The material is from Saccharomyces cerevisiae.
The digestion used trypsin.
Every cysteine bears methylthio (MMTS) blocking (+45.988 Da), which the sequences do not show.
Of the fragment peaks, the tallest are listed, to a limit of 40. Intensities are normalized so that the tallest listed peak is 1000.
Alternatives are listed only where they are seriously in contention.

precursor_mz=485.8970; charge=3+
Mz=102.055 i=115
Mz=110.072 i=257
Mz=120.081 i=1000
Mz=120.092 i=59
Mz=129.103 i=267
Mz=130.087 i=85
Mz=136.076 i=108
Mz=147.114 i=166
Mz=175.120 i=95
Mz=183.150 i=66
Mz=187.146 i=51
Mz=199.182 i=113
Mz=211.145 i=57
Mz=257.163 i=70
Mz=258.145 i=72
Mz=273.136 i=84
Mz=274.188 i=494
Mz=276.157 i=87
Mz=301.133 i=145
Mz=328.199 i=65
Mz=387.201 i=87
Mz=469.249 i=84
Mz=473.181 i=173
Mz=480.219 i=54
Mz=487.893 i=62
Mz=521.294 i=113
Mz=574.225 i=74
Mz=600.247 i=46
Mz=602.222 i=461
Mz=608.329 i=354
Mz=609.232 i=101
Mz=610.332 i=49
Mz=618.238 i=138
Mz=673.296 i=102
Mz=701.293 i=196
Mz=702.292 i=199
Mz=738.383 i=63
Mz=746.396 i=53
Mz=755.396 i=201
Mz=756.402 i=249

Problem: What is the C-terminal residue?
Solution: K (lysine).

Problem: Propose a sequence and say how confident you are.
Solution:
* HYGDEVFSSSTVK	0.99

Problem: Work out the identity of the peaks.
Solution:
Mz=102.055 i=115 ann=E immonium
Mz=110.072 i=257 ann=H immonium
Mz=120.081 i=1000 ann=F immonium
Mz=120.092 i=59 ann=none
Mz=129.103 i=267 ann=y1-H2O
Mz=130.087 i=85 ann=y1-NH3
Mz=136.076 i=108 ann=Y immonium
Mz=147.114 i=166 ann=y1
Mz=175.120 i=95 ann=none
Mz=183.150 i=66 ann=none
Mz=187.146 i=51 ann=none
Mz=199.182 i=113 ann=none
Mz=211.145 i=57 ann=none
Mz=257.163 i=70 ann=none
Mz=258.145 i=72 ann=none
Mz=273.136 i=84 ann=a2
Mz=274.188 i=494 ann=none
Mz=276.157 i=87 ann=none
Mz=301.133 i=145 ann=b2
Mz=328.199 i=65 ann=none
Mz=387.201 i=87 ann=none
Mz=469.249 i=84 ann=none
Mz=473.181 i=173 ann=b4
Mz=480.219 i=54 ann=precursor-NH3+++
Mz=487.893 i=62 ann=none
Mz=521.294 i=113 ann=y5
Mz=574.225 i=74 ann=a5
Mz=600.247 i=46 ann=none
Mz=602.222 i=461 ann=b5
Mz=608.329 i=354 ann=y6
Mz=609.232 i=101 ann=none
Mz=610.332 i=49 ann=none
Mz=618.238 i=138 ann=none
Mz=673.296 i=102 ann=a6
Mz=701.293 i=196 ann=b6
Mz=702.292 i=199 ann=none
Mz=738.383 i=63 ann=y7-NH3
Mz=746.396 i=53 ann=none
Mz=755.396 i=201 ann=y7
Mz=756.402 i=249 ann=none

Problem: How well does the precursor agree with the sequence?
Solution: The computed m/z is 485.8965; the error is therefore +1.0 ppm.

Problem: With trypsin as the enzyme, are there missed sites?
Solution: No, none.

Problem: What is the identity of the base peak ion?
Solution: m/z 120.081 is F immonium: the immonium ion of phenylalanine.

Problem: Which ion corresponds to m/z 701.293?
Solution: The peak at m/z 701.293 is the ion b6, which here means the first 6 residues (HYGDEV), charge 1+.